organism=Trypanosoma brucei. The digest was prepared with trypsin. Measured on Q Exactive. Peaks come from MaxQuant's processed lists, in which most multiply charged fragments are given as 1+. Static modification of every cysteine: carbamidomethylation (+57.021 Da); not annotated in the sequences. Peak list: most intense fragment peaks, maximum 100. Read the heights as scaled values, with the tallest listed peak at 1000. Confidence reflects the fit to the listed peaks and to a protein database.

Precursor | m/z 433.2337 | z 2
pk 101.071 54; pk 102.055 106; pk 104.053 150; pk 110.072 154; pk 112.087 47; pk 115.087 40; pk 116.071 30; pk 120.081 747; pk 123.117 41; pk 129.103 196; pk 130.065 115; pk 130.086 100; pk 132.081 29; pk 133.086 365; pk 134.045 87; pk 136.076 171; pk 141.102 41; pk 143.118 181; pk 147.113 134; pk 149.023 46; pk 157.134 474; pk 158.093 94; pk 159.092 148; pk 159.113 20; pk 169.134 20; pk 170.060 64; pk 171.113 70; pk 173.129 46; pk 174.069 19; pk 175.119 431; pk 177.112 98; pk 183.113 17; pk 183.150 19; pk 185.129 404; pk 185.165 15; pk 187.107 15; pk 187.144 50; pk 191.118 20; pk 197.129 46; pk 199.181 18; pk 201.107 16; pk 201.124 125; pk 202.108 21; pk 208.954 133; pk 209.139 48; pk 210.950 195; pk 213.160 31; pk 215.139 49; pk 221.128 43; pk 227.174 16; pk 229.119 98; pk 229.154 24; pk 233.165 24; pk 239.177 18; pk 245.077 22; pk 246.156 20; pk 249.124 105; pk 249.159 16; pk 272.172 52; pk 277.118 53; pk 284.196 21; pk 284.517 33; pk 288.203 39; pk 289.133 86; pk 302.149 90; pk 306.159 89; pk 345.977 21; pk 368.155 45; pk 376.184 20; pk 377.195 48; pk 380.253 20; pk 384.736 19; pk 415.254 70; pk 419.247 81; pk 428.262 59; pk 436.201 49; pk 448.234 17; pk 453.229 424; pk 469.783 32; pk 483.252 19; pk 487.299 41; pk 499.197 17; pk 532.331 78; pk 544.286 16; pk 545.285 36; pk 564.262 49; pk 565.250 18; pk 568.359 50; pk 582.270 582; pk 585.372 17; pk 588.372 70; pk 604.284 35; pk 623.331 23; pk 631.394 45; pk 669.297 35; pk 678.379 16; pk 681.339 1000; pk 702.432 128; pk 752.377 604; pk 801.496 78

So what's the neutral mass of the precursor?
The m/z less the proton mass (1.00728), all multiplied by 2, is 864.453 Da.

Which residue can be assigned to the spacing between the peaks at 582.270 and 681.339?
It works out to 99.069, which fits valine (V) (residue mass 99.068).

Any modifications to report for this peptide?
None.

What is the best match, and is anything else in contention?
1) LAVEFMR	very high

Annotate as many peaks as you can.
102.055 immonium E; 104.053 immonium M; 112.087 immonium R-NH3; 120.081 immonium F; 143.118 AV-CO internal; 157.134 a2; 158.093 y1-NH3; 171.113 AV internal; 175.119 y1; 185.129 b2; 201.124 VE-CO internal; 229.119 VE internal; 249.124 EF-CO internal; 277.118 EF internal; 284.196 b3; 289.133 y2-NH3; 306.159 y2; 376.184 VEF internal; 436.201 y3-NH3; 453.229 y3; 564.262 y4-H2O; 565.250 y4-NH3; 582.270 y4; 681.339 y5; 752.377 y6

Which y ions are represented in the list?
y1, y2, y3, y4, y5 and y6.